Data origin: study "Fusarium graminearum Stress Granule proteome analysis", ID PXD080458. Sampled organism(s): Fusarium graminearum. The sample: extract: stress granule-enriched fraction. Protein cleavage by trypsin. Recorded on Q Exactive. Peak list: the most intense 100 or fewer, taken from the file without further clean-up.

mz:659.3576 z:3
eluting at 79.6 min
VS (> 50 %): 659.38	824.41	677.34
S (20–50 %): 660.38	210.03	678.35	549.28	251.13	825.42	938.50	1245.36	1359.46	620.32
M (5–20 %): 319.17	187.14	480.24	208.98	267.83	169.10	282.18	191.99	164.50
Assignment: VSILEPAVETLFGAVMGSR
Estimated probability: 90%
Close rivals: none close
Precursor error: +3.1 ppm; Intensity explained: 47%; Bond coverage: 6 of 18; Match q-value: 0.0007; Measured neutral mass: 1975.051 Da; Residues whose order the peaks leave open: V1-E9, T10-L11, V15-M16, G17-R19
Annotation: 824.41 y8 | 677.34 y7 | 678.35 y7 M+1 | 549.28 y5 | 938.50 b9 | 620.32 y6 | 319.17 y3 | 169.10 b2-H2O | 282.18 b3-H2O